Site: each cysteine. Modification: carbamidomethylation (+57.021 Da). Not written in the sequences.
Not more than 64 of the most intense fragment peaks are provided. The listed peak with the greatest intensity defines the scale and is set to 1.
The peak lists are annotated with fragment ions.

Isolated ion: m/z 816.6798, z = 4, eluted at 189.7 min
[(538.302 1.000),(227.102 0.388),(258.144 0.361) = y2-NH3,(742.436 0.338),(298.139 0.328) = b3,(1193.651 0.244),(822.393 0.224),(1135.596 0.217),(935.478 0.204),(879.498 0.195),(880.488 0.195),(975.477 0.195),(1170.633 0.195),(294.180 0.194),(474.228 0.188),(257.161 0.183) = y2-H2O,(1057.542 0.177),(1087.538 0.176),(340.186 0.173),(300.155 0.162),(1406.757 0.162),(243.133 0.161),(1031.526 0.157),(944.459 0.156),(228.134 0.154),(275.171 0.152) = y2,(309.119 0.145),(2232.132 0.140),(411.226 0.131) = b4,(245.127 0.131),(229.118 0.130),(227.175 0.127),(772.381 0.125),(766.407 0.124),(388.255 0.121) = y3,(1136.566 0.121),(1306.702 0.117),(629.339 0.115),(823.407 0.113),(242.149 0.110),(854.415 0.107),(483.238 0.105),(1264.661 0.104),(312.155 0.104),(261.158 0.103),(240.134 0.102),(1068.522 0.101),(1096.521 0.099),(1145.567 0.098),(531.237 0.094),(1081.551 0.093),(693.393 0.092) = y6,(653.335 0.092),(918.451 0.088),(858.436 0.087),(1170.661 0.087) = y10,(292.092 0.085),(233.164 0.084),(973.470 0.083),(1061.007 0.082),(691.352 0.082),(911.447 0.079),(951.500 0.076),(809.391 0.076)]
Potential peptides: {"APELLFRPDLM(ox)GQEYFGIHQVLAYAIQK": 0.60, "other": 0.40}
Precursor neutral mass: 3262.690 Da

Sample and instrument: Source organism: Schistosoma mansoni. Recorded for this sample: material: male posterior third (back end); time: adult, 45 days after mouse infection; sex: male. Proteins were cut into peptides with trypsin.